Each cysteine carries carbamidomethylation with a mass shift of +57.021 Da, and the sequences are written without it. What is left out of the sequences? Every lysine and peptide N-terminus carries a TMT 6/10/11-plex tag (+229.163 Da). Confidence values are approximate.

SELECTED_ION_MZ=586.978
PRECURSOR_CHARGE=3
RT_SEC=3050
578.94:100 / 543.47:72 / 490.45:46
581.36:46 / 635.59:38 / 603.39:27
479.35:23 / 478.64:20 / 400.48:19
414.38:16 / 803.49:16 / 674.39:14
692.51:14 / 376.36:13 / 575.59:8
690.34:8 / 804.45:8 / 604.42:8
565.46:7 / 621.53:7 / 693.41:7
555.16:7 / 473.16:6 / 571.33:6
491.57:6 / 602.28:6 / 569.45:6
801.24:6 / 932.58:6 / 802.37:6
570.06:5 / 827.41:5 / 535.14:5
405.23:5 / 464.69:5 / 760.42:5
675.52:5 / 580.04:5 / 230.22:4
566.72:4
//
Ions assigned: [(376.36, "y1 +K"), (490.45, "y2 +N"), (674.39, "y4 +AL"), (803.49, "y5 +E"), (932.58, "y6 +E"), (690.34, "b4"), (827.41, "b5 +H"), (414.38, "b5++"), (478.64, "b6++ +E"), (543.47, "b7++ +E"), (635.59, "b9++ +AL"), (578.94, "y8++ or b8++"), (603.39, "y3 or b3"), (692.51, "b10++ or y10-H2O++"), (581.36, "p-H2O+++"), (491.57, "y2 isotope"), (675.52, "y4 isotope"), (804.45, "y5 isotope")]
Proposed sequence: QMNSHEEALNK
Match confidence: high
Mods: only the fixed ones; Formula: C68[13C]8H125N19[15N]2O24S; Calculated mass: 1757.9136 Da; Explained intensity: 74%; Bonds covered: 6 of 10; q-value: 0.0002; From protein: V-type proton ATPase subunit a (PAPYR_10425, A0ABQ8U8U1); Protein positions: 113-123; Precursor neutral mass: 1757.912 Da

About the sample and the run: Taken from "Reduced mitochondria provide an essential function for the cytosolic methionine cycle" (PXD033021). Sample: Paratrimastix pyriformis. Cleaved with trypsin. The mass spectrometer used was Orbitrap Fusion, with CID as the fragmentation method. Expect fragment mass errors of up to 0.5 m/z.